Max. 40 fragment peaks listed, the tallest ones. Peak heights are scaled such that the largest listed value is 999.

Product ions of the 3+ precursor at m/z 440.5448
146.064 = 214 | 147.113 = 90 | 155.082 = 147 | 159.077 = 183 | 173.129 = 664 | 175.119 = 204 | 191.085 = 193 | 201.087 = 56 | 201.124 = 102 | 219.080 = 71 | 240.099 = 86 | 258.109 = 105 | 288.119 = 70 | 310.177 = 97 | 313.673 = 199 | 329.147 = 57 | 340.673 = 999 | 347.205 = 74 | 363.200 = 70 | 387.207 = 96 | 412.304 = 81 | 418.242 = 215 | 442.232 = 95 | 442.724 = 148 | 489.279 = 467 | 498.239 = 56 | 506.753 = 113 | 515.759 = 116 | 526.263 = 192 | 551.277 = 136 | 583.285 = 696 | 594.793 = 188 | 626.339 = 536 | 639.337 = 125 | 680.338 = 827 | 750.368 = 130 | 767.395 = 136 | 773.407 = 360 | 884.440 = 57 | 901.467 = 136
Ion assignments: y1 (175.12); a2 (191.09); b2 (219.08); int SAE (288.12); y6²⁺ (313.67); int AEQ (329.15); y3 (347.21); y7²⁺ (387.21); y4 (418.24); y8-H2O²⁺ (442.23); y8-NH3²⁺ (442.72); y5 (489.28); y9-H2O²⁺ (506.75); y9²⁺ (515.76); y10²⁺ (551.28); y11²⁺ (594.79); y6 (626.34); y7 (773.41); y8-NH3 (884.44); y8 (901.47)
Suggested sequence: MSAEQFHAAATR (firm)
Formula: C55H86N18O18S; Share of listed intensity explained: 41%; Bonds covered: 10 of 11; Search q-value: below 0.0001; Source protein: MICOS complex subunit mic25a (chchd6a, Q63ZW2); Protein positions: 170-181; Order taken from the database: A10-T11

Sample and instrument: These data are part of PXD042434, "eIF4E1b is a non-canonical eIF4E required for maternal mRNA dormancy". The analysed material came from Danio rerio. Cleaved with trypsin. Note that fragmentation was by HCD.